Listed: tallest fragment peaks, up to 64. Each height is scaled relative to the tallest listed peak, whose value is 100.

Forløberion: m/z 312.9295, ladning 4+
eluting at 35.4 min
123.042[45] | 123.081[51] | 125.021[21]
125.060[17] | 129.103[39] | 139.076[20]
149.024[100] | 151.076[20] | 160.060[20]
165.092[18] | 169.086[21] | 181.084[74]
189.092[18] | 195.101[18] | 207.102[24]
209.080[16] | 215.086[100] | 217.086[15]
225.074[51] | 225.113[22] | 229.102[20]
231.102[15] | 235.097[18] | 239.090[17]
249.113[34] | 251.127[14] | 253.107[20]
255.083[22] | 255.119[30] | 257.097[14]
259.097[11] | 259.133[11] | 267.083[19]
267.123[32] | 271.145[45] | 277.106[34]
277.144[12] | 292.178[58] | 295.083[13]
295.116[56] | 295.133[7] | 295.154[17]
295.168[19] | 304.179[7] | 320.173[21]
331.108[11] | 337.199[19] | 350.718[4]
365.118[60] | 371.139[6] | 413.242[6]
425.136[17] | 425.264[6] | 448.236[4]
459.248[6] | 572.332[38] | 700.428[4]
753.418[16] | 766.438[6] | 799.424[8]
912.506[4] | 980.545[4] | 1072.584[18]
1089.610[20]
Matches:
1. RYQTKFRHL	90%
Molecular formula: C57H89N19O13; Mass error: +0.1 ppm; Intensity explained: 9%; Backbone bonds with an ion: 6 of 8; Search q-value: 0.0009; Residues whose order the peaks leave open: R1-Y2, H8-L9
Ions assigned: 292.178 [a2]; 320.173 [b2]; 350.718 [y5^2+]; 425.264 [y3]; 448.236 [b3]; 572.332 [y4]; 700.428 [y5]; 912.506 [y7-NH3]; 980.545 [b7]

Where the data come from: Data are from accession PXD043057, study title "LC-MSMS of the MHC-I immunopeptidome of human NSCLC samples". The biological source of the sample is Homo sapiens. Sample conditions: material: lung tumor tissue; clinical group: non-small cell lung carcinoma; extract: MHC class I immunoprecipitation (W6/32), eluted peptides. Prep note: protease digestion skipped. Data acquired on orbitrap.